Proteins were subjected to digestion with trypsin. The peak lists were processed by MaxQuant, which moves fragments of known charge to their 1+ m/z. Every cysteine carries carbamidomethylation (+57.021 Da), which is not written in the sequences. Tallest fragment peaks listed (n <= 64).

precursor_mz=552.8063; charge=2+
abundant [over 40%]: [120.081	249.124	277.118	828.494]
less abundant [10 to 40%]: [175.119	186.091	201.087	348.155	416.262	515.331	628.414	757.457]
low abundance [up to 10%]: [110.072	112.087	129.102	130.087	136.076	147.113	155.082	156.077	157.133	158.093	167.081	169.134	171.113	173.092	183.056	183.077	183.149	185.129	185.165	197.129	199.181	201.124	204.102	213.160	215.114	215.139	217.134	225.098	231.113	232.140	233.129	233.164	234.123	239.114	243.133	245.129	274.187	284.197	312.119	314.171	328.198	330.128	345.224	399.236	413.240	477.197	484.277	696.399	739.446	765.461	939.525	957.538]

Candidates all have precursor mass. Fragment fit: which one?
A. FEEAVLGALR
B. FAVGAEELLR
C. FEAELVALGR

Answer: C

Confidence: 99%
Interpreted peaks: 112.087 = immonium R-NH3; 120.081 = immonium F; 157.133 = internal AL-CO; 158.093 = y1-NH3; 171.113 = internal VA; 173.092 = internal EA-CO; 175.119 = y1; 183.077 = internal EA-H2O; 185.129 = internal AL; 185.165 = internal LV-CO; 201.087 = internal EA; 213.160 = internal LV; 215.114 = y2-NH3; 215.139 = internal EL-CO; 232.140 = y2; 243.133 = internal EL; 249.124 = a2; 277.118 = b2; 284.197 = internal LVA; 312.119 = internal EAE-H2O; 314.171 = internal AEL; 328.198 = y3-NH3; 330.128 = internal EAE; 345.224 = y3; 348.155 = b3; 399.236 = y4-NH3; 413.240 = internal AELV; 416.262 = y4; 477.197 = b4; 515.331 = y5; 628.414 = y6; 739.446 = y7-H2O; 757.457 = y7; 828.494 = y8; 939.525 = y9-H2O; 957.538 = y9